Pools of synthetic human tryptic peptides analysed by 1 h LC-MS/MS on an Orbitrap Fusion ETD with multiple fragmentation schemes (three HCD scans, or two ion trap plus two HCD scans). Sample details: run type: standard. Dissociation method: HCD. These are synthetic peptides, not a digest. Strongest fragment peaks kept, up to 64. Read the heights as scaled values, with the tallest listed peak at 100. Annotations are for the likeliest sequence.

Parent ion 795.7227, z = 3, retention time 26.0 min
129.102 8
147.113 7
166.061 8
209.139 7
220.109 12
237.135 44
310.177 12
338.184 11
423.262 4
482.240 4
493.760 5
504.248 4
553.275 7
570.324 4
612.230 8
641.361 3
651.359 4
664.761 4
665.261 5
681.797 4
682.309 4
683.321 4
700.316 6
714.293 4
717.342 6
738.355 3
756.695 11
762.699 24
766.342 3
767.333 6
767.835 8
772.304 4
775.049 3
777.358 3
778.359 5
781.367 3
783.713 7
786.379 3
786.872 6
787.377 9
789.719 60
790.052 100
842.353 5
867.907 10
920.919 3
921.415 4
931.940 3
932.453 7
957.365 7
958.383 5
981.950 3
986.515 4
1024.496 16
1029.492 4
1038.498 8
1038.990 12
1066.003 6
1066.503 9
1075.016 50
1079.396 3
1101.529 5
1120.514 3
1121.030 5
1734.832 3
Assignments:
m/z 147.113: y1 +K
m/z 310.177: y2 +Y
m/z 423.262: y3 +I
m/z 570.324: y4 +F
m/z 641.361: y5 +A
m/z 986.515: y8 +C[Carbamidomethyl]GK
m/z 493.760: y8²⁺
m/z 1101.529: y9 +D
m/z 1734.832: y14
m/z 867.907: y14²⁺
m/z 931.940: y15²⁺ +K
m/z 1024.496: y17²⁺ +GQ
m/z 1075.016: y18²⁺ +T
m/z 762.699: y19³⁺ +H
m/z 237.135: b2 +VH
m/z 338.184: b3 +T
m/z 651.359: b6 +GQK
m/z 700.316: b12²⁺
m/z 981.950: b17²⁺
m/z 1038.498: b18²⁺ +I
m/z 129.102: y1-H2O
m/z 1066.003: y18-H2O²⁺
m/z 1066.503: y18-NH3²⁺
m/z 1029.492: b18-H2O²⁺
m/z 209.139: a2
m/z 789.719: prec-H2O³⁺
m/z 790.052: prec-NH3³⁺
m/z 1038.990: b18²⁺ M+1
Ranked matches:
1. VHTGQKPFQC[Carbamidomethyl]TDC[Carbamidomethyl]GKAFIYK (99%)
Modified residues: carbamidomethylation on C10 and carbamidomethylation on C13
Theoretical neutral mass: 2384.1406 Da
Precursor mass error: +2.4 ppm
Measured neutral mass: 2384.146 Da
Order not shown by the fragments: G4-Q5, P7-T11, C13-K15